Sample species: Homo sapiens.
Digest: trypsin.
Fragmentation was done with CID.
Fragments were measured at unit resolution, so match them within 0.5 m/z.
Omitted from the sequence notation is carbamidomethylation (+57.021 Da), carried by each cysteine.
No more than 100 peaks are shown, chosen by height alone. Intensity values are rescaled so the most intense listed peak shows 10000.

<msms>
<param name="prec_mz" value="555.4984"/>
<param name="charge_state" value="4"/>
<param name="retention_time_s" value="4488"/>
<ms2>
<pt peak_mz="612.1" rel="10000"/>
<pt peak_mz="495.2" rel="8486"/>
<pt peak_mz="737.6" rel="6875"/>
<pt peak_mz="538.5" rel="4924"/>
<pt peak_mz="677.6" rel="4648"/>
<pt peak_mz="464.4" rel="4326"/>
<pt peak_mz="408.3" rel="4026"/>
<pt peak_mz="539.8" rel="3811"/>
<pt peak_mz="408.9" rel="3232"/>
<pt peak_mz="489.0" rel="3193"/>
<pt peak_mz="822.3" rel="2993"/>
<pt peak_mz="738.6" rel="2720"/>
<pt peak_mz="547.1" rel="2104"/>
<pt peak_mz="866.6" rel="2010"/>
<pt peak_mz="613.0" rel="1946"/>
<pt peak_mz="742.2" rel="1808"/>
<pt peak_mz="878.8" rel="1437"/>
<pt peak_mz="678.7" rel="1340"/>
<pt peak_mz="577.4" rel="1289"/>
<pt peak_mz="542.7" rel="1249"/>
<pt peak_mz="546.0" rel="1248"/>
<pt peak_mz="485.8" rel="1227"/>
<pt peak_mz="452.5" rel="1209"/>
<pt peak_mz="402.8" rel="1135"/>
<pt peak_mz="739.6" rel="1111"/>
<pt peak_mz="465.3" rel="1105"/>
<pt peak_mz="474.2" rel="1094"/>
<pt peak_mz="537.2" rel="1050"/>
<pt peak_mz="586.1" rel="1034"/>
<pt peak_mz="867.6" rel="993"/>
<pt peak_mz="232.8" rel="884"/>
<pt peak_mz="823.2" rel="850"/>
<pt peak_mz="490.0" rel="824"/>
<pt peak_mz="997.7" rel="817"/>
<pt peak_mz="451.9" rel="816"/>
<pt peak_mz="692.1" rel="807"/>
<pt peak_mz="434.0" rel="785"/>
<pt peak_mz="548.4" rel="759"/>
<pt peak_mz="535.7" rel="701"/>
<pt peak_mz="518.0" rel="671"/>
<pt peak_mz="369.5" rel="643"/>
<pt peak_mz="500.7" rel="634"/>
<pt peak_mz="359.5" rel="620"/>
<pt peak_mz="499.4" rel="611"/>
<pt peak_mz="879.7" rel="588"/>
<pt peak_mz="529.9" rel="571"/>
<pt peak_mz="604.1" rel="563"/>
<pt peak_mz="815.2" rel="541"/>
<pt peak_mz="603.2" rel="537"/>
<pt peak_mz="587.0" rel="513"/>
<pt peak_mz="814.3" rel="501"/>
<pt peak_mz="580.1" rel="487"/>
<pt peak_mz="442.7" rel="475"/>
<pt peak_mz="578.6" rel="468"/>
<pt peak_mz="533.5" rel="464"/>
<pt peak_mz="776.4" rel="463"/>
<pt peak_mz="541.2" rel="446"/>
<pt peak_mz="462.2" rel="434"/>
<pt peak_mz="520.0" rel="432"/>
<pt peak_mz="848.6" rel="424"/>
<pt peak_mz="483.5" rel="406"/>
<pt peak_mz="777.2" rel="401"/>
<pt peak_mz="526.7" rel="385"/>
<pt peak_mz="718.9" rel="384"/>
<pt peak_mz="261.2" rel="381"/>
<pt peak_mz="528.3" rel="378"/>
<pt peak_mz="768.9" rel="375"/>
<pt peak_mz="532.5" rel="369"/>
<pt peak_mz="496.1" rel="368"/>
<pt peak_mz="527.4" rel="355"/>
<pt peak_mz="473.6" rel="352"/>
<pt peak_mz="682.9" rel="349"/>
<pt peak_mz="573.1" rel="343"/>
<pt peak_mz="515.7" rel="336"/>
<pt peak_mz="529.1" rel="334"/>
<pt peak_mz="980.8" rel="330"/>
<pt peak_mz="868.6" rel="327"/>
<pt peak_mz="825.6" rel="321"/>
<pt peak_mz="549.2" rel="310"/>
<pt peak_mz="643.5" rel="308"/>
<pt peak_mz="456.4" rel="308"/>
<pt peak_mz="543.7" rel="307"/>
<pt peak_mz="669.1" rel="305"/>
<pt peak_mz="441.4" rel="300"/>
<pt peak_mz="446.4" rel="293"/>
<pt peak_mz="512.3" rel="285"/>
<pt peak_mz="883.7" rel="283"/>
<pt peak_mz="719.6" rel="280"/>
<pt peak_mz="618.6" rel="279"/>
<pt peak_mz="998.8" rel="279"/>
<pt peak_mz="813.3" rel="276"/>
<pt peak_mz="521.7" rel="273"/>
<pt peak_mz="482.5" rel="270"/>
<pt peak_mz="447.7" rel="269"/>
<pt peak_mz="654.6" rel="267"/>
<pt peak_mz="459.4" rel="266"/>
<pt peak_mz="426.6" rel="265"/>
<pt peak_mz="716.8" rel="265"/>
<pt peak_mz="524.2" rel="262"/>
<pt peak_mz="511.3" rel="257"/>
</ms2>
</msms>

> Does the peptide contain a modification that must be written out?
Yes, list oxidation on M10.

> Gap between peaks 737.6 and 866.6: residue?
gap=129.0; residue=glutamate (E); residue mass=129.0

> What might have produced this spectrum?
  KPSYHGYNQM(ox)MECLPGYK, 90%
  KPSYHGYNQMM(ox)ECLPGYK, 5%
These differ only in where the modification sits.

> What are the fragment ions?
464.4 -> y(4); 232.8 -> y(4)^2; 577.4 -> y(5) +L; 737.6 -> y(6) +C; 866.6 -> y(7) +E; 474.2 -> b(8)^2; 538.5 -> b(9)^2 +Q; 612.1 -> b(10)^2 +M(ox); 677.6 -> b(11)^2 +M; 742.2 -> b(12)^2 +E; 495.2 -> b(12)^3; 878.8 -> b(14)^2 +CL; 586.1 -> b(14)^3; 997.7 -> y(16)^2 or y(8); 465.3 -> y(4)+i; 578.6 -> y(5)+i; 738.6 -> y(6)+i; 867.6 -> y(7)+i

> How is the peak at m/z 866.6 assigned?
m/z: 866.6 | Ion: y(7) | Description: the last 7 residues (ECLPGYK), charge 1+

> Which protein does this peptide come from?
Latent-transforming growth factor beta-binding protein 1 (LTBP1, Q14766), residues 600 to 617.

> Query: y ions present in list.
y4, y5, y6 and y7.

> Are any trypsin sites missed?
Count: 0.